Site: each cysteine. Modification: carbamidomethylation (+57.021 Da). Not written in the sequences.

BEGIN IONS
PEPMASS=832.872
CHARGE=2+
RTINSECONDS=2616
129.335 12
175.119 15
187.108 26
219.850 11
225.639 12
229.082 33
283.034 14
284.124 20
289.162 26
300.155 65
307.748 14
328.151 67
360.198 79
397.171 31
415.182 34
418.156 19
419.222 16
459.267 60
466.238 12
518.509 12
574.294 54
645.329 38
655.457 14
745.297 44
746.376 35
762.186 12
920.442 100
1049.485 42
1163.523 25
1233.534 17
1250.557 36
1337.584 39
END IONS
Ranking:
- [+42.0106]-ADVSSNESSTADVANR, probability 99%
Modified residues: acetylation on the N-terminus
Calculated monoisotopic mass: 1663.7285 Da
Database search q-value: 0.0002
Protein match: Protein kinase C (PRKCA, A0A671UE76)
Residues: 2-17
Species: Sparus aurata
Stretches of unproven order: A1-D2
Peak annotations: y1 = 175.12 | int VS = 187.11 | b2 = 229.08 | y2 = 289.16 | a3 = 300.16 | b3 = 328.15 | y3 = 360.20 | b4-18 = 397.17 | b4 = 415.18 | int SSNE = 418.16 | y4 = 459.27 | y5 = 574.29 | y6 = 645.33 | b7 = 745.30 | y7 = 746.38 | y9 = 920.44 | y10 = 1049.49 | y11 = 1163.52 | y12-17 = 1233.53 | y12 = 1250.56 | y13 = 1337.58

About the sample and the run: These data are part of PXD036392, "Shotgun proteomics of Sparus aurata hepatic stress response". Species sampled: Sparus aurata. Conditions of this sample: material: liver; trial: hypoxia; time: 48 h. Digested with trypsin. Acquisition was done on Q Exactive.